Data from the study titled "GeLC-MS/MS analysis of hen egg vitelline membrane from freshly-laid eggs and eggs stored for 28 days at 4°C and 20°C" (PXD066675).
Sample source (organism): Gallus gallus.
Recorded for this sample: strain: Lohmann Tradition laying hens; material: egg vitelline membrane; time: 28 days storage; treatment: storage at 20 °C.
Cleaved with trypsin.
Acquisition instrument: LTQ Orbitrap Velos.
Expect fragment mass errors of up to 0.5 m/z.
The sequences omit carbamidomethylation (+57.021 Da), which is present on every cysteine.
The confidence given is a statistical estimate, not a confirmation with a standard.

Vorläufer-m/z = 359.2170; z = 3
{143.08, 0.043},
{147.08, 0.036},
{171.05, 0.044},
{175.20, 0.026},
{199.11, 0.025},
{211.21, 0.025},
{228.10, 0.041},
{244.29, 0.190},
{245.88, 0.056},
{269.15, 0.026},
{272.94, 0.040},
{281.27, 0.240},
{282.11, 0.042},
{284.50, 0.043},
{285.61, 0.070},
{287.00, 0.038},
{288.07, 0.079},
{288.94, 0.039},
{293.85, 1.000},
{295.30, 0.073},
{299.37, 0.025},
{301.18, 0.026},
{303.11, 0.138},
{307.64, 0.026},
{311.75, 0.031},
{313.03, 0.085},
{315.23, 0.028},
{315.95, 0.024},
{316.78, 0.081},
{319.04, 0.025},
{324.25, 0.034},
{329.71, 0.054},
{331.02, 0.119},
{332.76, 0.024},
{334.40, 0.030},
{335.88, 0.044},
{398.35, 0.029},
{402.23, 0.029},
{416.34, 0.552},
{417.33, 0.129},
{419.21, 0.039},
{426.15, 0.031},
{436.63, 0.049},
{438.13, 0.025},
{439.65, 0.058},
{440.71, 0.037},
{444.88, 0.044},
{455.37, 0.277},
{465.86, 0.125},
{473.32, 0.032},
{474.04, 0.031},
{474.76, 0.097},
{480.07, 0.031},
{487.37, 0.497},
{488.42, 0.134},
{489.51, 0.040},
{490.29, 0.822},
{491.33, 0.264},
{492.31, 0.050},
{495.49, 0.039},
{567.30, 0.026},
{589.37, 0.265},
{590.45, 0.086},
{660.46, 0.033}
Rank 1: ARFDVALRK (0.99)
Modifications: none; Matched intensity: 63%; Backbone bonds with an ion: 6 of 8; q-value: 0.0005; Residues the ladder does not order: A1-R2, F3-D4
Matched peaks: {"y1": 147.08, "b2": 228.10, "y4^2+": 244.29, "y5^2+": 293.85, "y2": 303.11, "b6^2+": 331.02, "y3-H2O": 398.35, "y3": 416.34, "y3 isotope": 417.33, "y4": 487.37, "y4 isotope": 488.42, "b4": 490.29, "b4 isotope": 491.33, "b5": 589.37, "b5 isotope": 590.45, "b6": 660.46}